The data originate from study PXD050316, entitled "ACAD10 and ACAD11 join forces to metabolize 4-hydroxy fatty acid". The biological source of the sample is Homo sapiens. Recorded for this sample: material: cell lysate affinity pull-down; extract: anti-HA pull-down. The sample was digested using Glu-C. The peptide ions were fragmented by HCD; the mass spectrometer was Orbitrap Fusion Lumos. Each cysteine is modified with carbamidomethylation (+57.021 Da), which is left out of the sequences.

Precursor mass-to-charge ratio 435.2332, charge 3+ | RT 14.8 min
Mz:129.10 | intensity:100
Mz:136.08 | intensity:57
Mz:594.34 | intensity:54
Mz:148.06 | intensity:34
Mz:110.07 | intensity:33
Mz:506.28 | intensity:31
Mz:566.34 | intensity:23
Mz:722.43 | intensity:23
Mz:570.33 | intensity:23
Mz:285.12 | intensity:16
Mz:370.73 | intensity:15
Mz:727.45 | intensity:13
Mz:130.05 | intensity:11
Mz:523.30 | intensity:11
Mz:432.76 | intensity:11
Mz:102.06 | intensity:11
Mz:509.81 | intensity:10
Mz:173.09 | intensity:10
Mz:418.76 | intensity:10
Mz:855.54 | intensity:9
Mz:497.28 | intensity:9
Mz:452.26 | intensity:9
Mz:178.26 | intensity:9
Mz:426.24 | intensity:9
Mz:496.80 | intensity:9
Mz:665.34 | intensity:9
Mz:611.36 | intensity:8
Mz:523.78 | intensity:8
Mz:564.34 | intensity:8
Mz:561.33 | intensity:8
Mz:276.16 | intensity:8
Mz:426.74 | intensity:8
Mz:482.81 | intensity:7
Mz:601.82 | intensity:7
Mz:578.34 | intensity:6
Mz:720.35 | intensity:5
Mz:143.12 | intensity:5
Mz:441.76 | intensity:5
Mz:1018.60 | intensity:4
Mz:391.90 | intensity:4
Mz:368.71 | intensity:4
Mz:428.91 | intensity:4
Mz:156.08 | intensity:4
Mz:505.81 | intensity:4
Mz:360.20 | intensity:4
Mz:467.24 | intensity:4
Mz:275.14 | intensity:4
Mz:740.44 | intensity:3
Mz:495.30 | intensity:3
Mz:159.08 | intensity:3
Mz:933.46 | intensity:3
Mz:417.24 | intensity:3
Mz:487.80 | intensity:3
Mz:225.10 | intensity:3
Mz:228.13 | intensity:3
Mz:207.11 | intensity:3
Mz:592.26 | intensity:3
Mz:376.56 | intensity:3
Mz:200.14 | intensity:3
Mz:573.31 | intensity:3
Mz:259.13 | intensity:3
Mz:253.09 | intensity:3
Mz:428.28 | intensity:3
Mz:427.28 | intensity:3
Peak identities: 148.06 = y1 +E, 592.26 = y5, 720.35 = y6 +K, 933.46 = y8 +NV, 467.24 = y8++, 523.78 = y9++ +L, 573.31 = y10++ +V, 601.82 = y11++ +G, 159.08 = b2 +TG, 130.05 = y1-H2O, 102.06 = E immonium
Call: TGVLNVKKNSDE (fairly confident, 90%)
Calculated monoisotopic mass: 1302.6779 Da
Intensity explained: 13%
Bond coverage: 7 of 11
Protein: U3 small nucleolar ribonucleoprotein protein MPP10 (MPHOSPH10, O00566)
Residues: 344-355
Organism: Homo sapiens
Observed mass: 1302.678 Da
Specificity: one end was not made by the enzyme